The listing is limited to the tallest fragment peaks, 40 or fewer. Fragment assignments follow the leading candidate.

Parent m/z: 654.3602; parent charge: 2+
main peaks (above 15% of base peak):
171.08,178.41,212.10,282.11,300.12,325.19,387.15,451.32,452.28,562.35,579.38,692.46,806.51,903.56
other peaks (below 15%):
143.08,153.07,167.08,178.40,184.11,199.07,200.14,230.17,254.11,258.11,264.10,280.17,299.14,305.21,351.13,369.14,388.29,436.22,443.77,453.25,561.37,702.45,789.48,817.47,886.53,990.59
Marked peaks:
| m/z | ion |
|---|---|
| 451.32 | y1 |
| 579.38 | y2 |
| 692.46 | y3 |
| 806.51 | y4 |
| 903.56 | y5 |
| 452.28 | y5^2+ |
| 990.59 | y6 |
| 561.37 | y2-18 |
| 562.35 | y2-17 |
| 789.48 | y4-17 |
| 886.53 | y5-17 |
| 443.77 | y5-17^2+ |
| 199.07 | b2-18 |
| 300.12 | b3-18 |
| 387.15 | b4-18 |
| 184.11 | internal PN-28 |
| 212.10 | internal PN |
| 299.14 | internal SPN |
| 325.19 | internal PNL |
| 453.25 | internal PNLQ |
| 305.21 | tag ion |
Ranked matches: {"(+42.01)-SSTSPNLQK(+304.21)": "confident, 99%"}
Calculated mass: 1306.7053 Da; Precursor error: +0.4 ppm; Share of listed intensity explained: 77%; Backbone bonds with an ion: 6 of 8; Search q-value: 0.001; Source protein: Vacuolar protein sorting-associated protein 4B (VPS4B, O75351); Protein positions: 2-10; Neutral mass: 1306.706 Da; Order not shown by the fragments: S1-T3

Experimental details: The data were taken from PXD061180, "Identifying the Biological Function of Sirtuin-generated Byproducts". This sample is of Homo sapiens origin. Experimental condition: strain: HCT116; material: cell lysate; extract: soluble fraction after 48-58 °C heat gradient; multiplexed treatments: water control, O-acetyl-ADP-ribose, ADP-ribose, nicotinamide, NAD, AMP (1 mM each). Proteolysis was carried out with trypsin. Fragmentation was carried out by HCD, with Orbitrap Fusion Lumos as the instrument.